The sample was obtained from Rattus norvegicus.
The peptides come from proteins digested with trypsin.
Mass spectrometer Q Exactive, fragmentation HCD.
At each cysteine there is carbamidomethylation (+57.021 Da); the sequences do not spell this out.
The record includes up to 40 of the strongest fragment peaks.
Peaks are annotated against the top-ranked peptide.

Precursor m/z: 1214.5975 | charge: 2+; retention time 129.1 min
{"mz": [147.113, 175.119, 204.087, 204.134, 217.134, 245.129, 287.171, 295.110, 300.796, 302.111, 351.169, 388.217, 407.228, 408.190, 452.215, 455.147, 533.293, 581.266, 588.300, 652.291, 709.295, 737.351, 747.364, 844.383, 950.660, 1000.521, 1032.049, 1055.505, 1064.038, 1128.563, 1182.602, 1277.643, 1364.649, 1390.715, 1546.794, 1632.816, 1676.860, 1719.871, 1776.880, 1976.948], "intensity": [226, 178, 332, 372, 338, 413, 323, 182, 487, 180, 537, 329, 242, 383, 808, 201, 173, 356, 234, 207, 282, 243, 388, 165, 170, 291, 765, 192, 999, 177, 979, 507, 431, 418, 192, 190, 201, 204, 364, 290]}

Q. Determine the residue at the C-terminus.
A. Lysine [K].

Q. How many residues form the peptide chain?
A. Residue count: 21.

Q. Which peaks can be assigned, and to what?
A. 147.113 is y1, 204.134 is y2, 351.169 is y3, 452.215 is y4, 581.266 is y5, 652.291 is y6, 1277.643 is y12, 1390.715 is y13, 1719.871 is y16, 1064.038 is y19^2, 302.111 is b2, 709.295 is b5, 1364.649 is b11, 1776.880 is b15, 1976.948 is b17, 287.171 is y3-CH4SO, 388.217 is y4-CH4SO, 747.364 is y7-H2O, 1000.521 is y10-CH4SO, 1055.505 is y19-NH3^2, 245.129 is int. PF, 408.190 is int. PFY, 737.351 is int. PFYSEI

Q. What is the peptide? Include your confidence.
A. WDPFYSEILGRPTTLAETM[Oxidation]GK
P(correct): 99%

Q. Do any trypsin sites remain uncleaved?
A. No site was missed.

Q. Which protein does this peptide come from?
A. UDP-glucuronosyltransferase 2B17 (Ugt2b17, P08542), residues 233 to 253 (shared; other genes: 2).

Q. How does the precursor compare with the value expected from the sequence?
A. Calculation gives m/z 1214.5963, hence an error of +1.0 ppm.